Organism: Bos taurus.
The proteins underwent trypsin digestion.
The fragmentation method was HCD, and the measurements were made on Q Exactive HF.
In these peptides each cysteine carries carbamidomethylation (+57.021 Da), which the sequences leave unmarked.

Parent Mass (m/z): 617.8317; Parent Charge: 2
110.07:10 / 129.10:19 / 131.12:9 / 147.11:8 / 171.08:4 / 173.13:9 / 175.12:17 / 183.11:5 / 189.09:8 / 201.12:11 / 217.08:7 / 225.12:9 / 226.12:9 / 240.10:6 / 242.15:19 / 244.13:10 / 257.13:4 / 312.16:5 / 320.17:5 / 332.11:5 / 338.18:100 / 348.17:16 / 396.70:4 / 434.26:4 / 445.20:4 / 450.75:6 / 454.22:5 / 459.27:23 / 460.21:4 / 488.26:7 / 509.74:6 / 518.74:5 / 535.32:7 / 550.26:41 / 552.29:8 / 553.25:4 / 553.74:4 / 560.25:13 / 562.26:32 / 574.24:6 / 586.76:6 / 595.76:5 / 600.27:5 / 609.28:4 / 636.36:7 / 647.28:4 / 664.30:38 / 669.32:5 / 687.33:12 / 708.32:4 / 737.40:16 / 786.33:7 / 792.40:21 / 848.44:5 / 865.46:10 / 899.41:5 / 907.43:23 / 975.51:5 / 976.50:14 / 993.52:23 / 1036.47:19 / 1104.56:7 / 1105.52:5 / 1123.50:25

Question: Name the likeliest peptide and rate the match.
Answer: LQQQTTTTSVK
Estimated probability: 99%

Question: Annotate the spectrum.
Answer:
147.11 y1
434.26 y4
535.32 y5
636.36 y6
737.40 y7
865.46 y8
993.52 y9
242.15 b2
129.10 y1-H2O
848.44 y8-NH3
975.51 y9-H2O
976.50 y9-NH3
488.26 y9-H2O^2+
1104.56 y10-NH3
552.29 y10-H2O^2+
225.12 b2-NH3

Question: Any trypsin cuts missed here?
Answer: None were missed.

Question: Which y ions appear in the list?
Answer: y1, y4, y5, y6, y7, y8 and y9.